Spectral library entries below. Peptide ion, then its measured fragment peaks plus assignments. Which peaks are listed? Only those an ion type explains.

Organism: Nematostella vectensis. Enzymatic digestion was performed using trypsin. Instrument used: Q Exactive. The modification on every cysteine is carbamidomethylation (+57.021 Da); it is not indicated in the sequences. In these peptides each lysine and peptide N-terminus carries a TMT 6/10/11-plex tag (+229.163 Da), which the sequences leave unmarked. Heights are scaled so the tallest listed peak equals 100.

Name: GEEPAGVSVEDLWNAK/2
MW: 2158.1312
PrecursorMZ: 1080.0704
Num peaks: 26
159.091 9 imm W
226.117 5 int(PAG)
230.169 100 tag ion
287.190 8 b1+
376.274 43 y1+
388.237 10 a2+
416.232 27 b2+
447.311 31 y2+
517.280 28 a3+
545.274 48 b3+
561.353 28 y3+
642.327 5 b4+
685.368 9 a5+
713.362 9 b5+
747.434 18 y4+
770.385 18 b6+
841.455 9 a7+
860.512 22 y5+
869.450 20 b7+
956.481 8 b8+
975.537 5 y6+
1104.578 4 y7+
1184.586 4 b10+
1290.669 9 y9+
1299.616 17 b11+
1614.856 11 y13+
Match confidence: 99%